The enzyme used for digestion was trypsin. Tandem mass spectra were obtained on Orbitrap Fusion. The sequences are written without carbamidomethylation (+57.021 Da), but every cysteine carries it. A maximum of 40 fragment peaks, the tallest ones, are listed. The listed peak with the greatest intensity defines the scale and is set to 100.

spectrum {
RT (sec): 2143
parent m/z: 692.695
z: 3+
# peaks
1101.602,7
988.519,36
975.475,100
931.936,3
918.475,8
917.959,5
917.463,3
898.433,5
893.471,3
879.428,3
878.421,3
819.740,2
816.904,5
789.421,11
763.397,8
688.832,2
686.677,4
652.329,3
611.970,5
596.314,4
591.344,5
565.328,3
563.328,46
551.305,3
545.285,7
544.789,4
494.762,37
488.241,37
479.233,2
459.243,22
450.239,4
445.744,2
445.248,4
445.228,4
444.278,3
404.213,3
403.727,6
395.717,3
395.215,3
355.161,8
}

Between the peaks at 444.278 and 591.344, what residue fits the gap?
The gap amounts to 147.066; the matching residue is phenylalanine (F) at residue mass 147.068.

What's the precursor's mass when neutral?
The m/z less the proton mass (1.00728), all multiplied by 3, is 2075.063 Da.

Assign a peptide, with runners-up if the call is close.
NVHIVPEQAIPDGDFPTVK
Certainty: confident, 99%
Other possibilities: none

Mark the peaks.
355.161 is int PEQ | 395.215 is b7 2+ | 444.278 is y4 | 450.239 is b8-H2O 2+ | 459.243 is b8 2+ | 479.233 is y9-H2O 2+ | 488.241 is y9 2+ | 494.762 is b9 2+ | 544.789 is y10 2+ | 551.305 is b10 2+ | 563.328 is b5 | 591.344 is y5 | 763.397 is y7 | 789.421 is b7 | 816.904 is b15 2+ | 878.421 is y8 | 879.428 is y8 isotope | 975.475 is y9 | 988.519 is b9 | 1101.602 is b10

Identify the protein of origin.
Phosphoglucomutase (pgcA, A0AAC9D0G6, Flavobacterium anhuiense), residues 254 to 272 (not unique: other genes encoding it, 1).

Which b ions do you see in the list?
b5, b7, b8, b9, b10 and b15.

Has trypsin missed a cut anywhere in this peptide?
None present.

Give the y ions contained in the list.
y4, y5, y7, y8, y9 and y10.